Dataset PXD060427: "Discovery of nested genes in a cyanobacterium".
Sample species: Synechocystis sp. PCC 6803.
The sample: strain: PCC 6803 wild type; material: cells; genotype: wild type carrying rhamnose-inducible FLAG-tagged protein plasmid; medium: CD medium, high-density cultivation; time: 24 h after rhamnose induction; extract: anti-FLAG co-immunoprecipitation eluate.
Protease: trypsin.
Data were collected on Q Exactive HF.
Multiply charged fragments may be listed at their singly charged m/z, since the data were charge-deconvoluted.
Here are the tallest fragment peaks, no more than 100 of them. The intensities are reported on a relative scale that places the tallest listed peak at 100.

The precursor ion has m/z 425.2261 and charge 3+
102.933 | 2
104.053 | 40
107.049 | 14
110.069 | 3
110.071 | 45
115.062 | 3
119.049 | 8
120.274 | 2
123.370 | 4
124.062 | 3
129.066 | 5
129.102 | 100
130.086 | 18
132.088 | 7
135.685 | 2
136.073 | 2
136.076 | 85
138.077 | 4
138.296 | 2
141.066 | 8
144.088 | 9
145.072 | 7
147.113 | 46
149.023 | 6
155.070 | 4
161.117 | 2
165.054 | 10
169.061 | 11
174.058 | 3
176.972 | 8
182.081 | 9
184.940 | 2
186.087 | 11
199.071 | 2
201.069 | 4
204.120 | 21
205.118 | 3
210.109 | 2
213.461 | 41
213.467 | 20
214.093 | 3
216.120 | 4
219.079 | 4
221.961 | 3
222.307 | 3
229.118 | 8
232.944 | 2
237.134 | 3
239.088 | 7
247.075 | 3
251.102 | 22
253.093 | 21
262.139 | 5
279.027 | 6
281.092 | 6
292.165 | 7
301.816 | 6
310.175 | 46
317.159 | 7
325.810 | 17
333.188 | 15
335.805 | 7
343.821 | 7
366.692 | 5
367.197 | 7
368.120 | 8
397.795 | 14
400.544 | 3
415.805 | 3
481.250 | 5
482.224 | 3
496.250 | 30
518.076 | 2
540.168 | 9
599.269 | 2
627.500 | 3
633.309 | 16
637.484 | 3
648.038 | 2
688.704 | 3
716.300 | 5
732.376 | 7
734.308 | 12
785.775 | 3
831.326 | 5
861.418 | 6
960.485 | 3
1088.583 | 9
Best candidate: GQKVEVHYTGR
P(correct): 99%
PTMs: none
Elemental formula: C55H88N18O17
Monoisotopic mass: 1272.6575 Da
Precursor mass error: -0.8 ppm
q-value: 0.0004
Protein: Peptidyl-prolyl cis-trans isomerase (ytfC, P73037)
Location: 113-123
Protein's organism: Synechocystis sp.
Order not fixed by the main ion series: G1-Q2, T9-R11
Ions assigned:
333.188 → y(3)
496.250 → y(4)
633.309 → y(5)
317.159 → y(5)++
732.376 → y(6)
366.692 → y(6)++
861.418 → y(7)
960.485 → y(8)
1088.583 → y(9)
186.087 → b(2)
169.061 → b(2)-NH3
110.071 → Imm-H
136.076 → Imm-Y